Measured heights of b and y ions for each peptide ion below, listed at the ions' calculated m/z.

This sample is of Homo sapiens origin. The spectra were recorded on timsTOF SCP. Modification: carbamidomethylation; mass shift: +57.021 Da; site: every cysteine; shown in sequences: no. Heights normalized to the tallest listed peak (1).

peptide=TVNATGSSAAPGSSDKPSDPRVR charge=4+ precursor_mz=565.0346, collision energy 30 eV
201.123 0.63 (b2); 264.174 0.67 (y4 2+); 274.187 0.50 (y2); 386.203 0.46 (b4); 413.730 0.37 (y7 2+); 477.778 1.00 (y8 2+);
527.341 0.20 (y4); 650.834 0.70 (y12 2+); 699.360 0.40 (y13 2+); 729.400 0.25 (y6); 734.879 0.17 (y14 2+)

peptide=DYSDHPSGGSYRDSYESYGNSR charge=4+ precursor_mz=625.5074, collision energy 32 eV
262.151 0.45 (y2); 366.130 0.54 (b3); 376.194 0.46 (y3); 433.215 1.00 (y4); 596.279 0.57 (y5); 618.215 0.30 (b5);
667.292 0.48 (y11 2+); 683.311 0.10 (y6); 762.803 0.20 (b14 2+); 812.353 0.72 (y7); 849.361 0.68 (y15 2+); 941.404 0.72 (y17 2+)

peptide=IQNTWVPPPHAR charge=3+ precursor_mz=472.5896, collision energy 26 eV
289.164 0.68 (y5 2+); 457.241 0.28 (b4); 480.264 0.67 (y8 2+); 480.268 1.00 (y4); 577.320 0.23 (y5); 643.320 0.39 (b5);
674.373 0.19 (y6); 773.442 0.59 (y7)

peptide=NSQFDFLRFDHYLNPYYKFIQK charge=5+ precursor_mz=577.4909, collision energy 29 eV
275.171 1.00 (y2); 388.255 0.41 (y3); 535.324 0.31 (y4); 543.803 0.50 (y8 2+); 578.283 0.81 (b9 2+); 600.824 0.43 (y9 2+);
663.419 0.35 (y5); 826.482 0.18 (y6); 842.399 0.43 (b13 2+); 989.545 0.34 (y7); 1086.598 0.43 (y8); 1476.789 0.35 (y11)

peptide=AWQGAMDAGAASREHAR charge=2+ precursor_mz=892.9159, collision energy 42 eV
383.215 0.18 (y3); 443.204 0.69 (b4); 514.241 1.00 (b5); 760.308 0.47 (b7); 897.465 0.51 (y8)